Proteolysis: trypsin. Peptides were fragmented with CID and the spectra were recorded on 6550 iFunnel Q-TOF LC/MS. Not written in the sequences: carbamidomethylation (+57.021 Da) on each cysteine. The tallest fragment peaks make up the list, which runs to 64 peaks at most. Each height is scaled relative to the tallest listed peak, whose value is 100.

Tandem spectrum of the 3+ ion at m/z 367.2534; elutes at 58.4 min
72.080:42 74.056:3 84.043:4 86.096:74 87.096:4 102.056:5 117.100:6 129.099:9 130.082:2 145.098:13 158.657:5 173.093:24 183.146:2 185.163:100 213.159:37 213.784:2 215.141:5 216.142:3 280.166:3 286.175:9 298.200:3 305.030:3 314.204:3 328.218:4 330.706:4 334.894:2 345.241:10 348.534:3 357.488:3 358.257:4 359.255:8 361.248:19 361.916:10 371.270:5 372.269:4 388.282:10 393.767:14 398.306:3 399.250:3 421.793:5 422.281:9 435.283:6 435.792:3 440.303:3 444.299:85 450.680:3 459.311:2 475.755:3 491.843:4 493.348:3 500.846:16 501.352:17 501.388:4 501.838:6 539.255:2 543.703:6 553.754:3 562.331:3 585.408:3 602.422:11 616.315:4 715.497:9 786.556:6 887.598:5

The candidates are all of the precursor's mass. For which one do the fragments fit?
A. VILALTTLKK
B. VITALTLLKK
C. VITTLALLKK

VITALTLLKK, option B. The matched b and y ions number 4 for A, 9 for B and 6 for C.

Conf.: fairly confident, 95%
Fragment annotation:
mz,ion
72.080,immonium V
86.096,immonium L/I
145.098,TA-CO internal
173.093,TA internal
185.163,a2
213.159,b2
286.175,ITA internal
314.204,b3
358.257,y6(2+)
361.248,prec-H2O(3+)
371.270,y3-NH3
435.792,y8-NH3(2+)
444.299,y8(2+)
491.843,y9-H2O(2+)
500.846,y9(2+)
501.352,y9(2+) iso1
585.408,y5-NH3
602.422,y5
715.497,y6
786.556,y7
887.598,y8